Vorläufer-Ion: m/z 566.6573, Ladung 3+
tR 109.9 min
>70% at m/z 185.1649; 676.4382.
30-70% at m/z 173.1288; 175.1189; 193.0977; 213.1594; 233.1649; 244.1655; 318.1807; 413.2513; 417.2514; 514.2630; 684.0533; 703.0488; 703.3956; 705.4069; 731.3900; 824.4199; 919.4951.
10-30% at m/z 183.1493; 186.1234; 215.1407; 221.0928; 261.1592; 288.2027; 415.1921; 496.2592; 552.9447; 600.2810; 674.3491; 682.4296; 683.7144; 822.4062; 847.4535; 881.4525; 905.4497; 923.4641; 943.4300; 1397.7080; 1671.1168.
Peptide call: DGNKVPPNTVGFLVIK - 90%
Modifications: none
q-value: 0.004
Protein: Propionate--CoA ligase (acs, O67872)
Protein positions: 452-467
Taxon: Aquifex aeolicus
Peak identities:
y6 676.4382
b4 415.1921
b5 514.2630
b8 822.4062
b9 923.4641
b5-H2O 496.2592
b9-H2O 905.4497

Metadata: Source organism: Aquifex aeolicus. Cells lysed, total soluble and membrane proteins solubilised in 5% SDS, trypsin digested on S-Trap micro columns; nano-LC C18 (EASY-spray) on Q Exactive Plus, top-10 data-dependent acquisition, Proteome Discoverer/Sequest search. Sample details: strain: VF5; material: cells; medium: SME mineral medium with H2/CO2 and thiosulfate; time: late exponential phase; extract: soluble fraction. Digestion: trypsin. Fragmentation was done with HCD.